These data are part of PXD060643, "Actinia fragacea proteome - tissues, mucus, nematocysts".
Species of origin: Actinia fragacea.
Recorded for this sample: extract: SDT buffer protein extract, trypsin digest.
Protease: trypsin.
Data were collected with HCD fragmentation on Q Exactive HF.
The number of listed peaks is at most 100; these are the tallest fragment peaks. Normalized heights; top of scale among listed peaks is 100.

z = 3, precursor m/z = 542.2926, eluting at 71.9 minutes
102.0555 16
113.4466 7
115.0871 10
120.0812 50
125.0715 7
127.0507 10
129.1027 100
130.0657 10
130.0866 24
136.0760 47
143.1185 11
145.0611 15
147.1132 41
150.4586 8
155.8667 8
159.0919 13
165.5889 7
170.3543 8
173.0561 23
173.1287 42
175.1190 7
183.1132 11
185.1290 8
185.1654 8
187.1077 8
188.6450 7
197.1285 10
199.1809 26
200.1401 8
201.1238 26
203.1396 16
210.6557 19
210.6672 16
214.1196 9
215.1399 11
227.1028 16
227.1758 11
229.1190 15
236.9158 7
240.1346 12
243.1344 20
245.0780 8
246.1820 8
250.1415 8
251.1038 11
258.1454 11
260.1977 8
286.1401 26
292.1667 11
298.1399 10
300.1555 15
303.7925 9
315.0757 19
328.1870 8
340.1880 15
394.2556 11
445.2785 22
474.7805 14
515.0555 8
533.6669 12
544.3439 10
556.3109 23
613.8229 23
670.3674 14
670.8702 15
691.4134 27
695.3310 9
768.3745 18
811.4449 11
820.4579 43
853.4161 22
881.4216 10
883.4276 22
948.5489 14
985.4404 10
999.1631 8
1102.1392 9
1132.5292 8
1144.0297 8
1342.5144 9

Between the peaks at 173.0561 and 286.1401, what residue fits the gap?
The match is leucine or isoleucine (L/I): gap 113.0840, residue mass 113.0841.

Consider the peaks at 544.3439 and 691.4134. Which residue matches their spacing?
Spacing 147.0695 -> phenylalanine (F), residue mass 147.0684.

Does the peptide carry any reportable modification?
No, none to report.

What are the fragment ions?
y(1) +K 147.1132, y(2) +L 260.1977, y(4) +NA 445.2785, y(5) +V 544.3439, y(6) +F 691.4134, y(7) +E 820.4579, y(8) +K 948.5489, y(8)++ 474.7805, y(9)++ +Y 556.3109, y(10)++ +D 613.8229, y(11)++ +I 670.3674, b(2) +DG 173.0561, b(3) +L 286.1401, y(1)-H2O 129.1027, y(1)-NH3 130.0866, a(2) 145.0611, a(3) 258.1454, immonium E 102.0555, immonium F 120.0812, immonium Y 136.0760, y(11)++ isotope 670.8702

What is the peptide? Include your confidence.
DGLIDYKEFVNALK
Posterior probability: 99%

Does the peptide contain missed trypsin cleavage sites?
Number missed: 1, directly after K7.

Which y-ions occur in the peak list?
y1, y2, y4, y5, y6, y7, y8, y9, y10 and y11.

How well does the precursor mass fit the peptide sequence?
theoretical_mz=542.2909; error=+3.2 ppm.